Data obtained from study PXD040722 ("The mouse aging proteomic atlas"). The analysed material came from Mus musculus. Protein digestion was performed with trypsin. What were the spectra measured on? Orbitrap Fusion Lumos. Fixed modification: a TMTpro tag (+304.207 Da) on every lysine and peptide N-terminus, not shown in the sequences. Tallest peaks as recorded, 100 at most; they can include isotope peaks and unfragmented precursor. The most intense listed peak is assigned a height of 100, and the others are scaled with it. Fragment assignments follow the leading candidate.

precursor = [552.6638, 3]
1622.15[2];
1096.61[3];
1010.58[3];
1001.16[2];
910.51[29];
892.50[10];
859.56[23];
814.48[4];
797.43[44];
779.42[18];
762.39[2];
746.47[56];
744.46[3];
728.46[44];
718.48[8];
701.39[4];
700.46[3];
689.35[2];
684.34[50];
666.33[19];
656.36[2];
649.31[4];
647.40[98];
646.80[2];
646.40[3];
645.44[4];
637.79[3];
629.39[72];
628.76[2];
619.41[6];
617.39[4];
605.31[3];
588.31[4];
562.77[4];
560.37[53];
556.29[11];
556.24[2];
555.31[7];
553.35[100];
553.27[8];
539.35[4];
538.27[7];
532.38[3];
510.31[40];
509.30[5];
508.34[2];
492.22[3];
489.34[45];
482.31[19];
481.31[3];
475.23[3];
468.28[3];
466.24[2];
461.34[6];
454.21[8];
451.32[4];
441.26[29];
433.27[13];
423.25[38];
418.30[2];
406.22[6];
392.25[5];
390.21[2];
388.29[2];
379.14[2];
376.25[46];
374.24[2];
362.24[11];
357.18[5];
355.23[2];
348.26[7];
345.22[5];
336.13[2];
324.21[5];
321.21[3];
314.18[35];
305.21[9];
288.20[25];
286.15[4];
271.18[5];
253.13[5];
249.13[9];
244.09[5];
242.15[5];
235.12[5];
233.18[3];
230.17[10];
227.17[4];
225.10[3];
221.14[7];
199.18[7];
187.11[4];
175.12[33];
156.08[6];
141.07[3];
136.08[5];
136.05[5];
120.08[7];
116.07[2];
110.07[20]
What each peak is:
110.07: Imm-H
175.12: y1
187.11: internal-SV
199.18: internal-LL-CO
227.17: internal-LL
242.15: internal-LQ
244.09: internal-QD
271.18: y2-NH3
288.20: y2
305.21: tag ion
348.26: a1
355.23: internal-LLQ
357.18: internal-LQD
376.25: b1
390.21: y6-H2O++
423.25: y3-H2O
441.26: y3
461.34: a2
489.34: b2
532.38: a3
538.27: y4-H2O
556.29: y4
560.37: b3
619.41: a4
629.39: b4-H2O
647.40: b4
666.33: y5-H2O
684.34: y5
718.48: a5
728.46: b5-H2O
746.47: b5
779.42: y6-H2O
797.43: y6
859.56: b6
892.50: y7-H2O
910.51: y7
1096.61: y9
Suggested sequence: ALASVLLQDH[+15.9949]IR 90%
PTMs: oxidation on H10 | Monoisotopic mass: 1654.9691 Da | Explained intensity: 66% | Bonds covered: 11 of 11 | From protein: Atlastin-3 (Atl3, Q91YH5) | Organism: Mus musculus